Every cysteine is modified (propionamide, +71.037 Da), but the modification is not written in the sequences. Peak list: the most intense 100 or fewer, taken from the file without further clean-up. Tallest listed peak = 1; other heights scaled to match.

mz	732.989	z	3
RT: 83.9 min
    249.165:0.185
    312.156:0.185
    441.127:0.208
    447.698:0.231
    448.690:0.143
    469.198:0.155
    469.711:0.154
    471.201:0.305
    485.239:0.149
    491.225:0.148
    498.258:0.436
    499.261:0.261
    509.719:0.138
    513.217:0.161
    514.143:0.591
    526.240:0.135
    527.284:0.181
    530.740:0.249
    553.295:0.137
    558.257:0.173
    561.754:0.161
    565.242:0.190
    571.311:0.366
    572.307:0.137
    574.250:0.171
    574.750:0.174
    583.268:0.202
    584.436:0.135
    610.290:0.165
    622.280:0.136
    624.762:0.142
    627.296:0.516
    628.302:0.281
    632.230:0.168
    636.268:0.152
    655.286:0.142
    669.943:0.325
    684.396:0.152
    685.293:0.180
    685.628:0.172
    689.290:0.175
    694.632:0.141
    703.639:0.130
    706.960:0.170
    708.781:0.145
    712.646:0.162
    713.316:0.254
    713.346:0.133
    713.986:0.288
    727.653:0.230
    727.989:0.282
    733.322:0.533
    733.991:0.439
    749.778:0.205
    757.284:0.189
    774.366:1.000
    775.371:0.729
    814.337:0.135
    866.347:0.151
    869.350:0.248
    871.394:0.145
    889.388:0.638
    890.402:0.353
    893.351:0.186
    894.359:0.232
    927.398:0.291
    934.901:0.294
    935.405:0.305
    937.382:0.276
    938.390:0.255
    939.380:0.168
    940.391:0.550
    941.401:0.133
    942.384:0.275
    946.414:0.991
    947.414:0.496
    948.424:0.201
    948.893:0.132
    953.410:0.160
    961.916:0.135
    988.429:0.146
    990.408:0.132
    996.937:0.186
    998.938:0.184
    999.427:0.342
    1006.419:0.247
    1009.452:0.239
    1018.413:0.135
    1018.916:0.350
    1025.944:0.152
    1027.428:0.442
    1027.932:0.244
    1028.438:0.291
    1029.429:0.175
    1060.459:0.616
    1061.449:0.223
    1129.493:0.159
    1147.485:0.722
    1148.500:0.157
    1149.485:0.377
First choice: VTEQLIEAISNGDFESYTK, carrying an iron(III) ion in place of three protons (+52.911 Da) at an undetermined site
ID confidence: probable
Neutral mass: 2195.945 Da
Peak annotations:
- 312.156: b3-H2O
- 498.258: y4
- 499.261: y4 M+1
- 530.740: y9 2+
- 553.295: b5-H2O
- 565.242: y10-H2O 2+
- 571.311: b5
- 574.250: y10 2+
- 574.750: y10 2+ M+1
- 622.280: y11-NH3 2+
- 627.296: y5
- 628.302: y5 M+1
- 684.396: b6
- 757.284: y13 2+
- 774.366: y6
- 775.371: y6 M+1
- 866.347: b7
- 871.394: y7-H2O
- 889.388: y7
- 937.382: b8
- 938.390: b8 M+1
- 946.414: y8
- 947.414: y8 M+1
- 948.424: y8 M+2
- 990.408: y17-NH3 2+
- 998.938: y17 2+
- 1060.459: y9
- 1129.493: y10-H2O
- 1147.485: y10

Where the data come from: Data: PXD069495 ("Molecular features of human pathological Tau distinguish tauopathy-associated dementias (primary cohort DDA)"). The specimen is from Homo sapiens. Conditions of this sample: material: cerebral cortex; clinical group: chronic traumatic encephalopathy; extract: sarkosyl-insoluble fraction. Protease for the digest: trypsin. Spectrometer: timsTOF Pro.